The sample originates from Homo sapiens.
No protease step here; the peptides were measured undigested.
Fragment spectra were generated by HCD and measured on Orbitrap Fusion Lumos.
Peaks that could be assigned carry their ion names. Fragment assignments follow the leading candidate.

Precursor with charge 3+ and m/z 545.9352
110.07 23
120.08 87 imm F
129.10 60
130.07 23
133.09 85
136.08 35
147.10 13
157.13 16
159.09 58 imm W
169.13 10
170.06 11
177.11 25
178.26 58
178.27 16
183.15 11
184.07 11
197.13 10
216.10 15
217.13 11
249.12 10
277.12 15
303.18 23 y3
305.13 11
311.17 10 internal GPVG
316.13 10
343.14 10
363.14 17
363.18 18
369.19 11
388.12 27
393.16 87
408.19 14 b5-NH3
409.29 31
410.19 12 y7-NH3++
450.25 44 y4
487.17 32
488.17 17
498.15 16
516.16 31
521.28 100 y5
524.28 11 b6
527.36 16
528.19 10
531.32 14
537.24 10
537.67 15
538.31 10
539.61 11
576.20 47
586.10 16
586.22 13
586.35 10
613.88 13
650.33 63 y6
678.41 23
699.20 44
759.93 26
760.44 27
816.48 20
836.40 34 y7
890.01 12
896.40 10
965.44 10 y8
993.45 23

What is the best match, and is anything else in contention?
- NGPVGVFEWEAFARG	99%

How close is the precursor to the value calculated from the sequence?
-0.2 ppm, based on a calculated m/z of 545.9353.

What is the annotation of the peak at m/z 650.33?
The ion y6 accounts for m/z 650.33: the last 6 residues (EAFARG), charge 1+.

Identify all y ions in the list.
y3, y4, y5, y6, y7 and y8.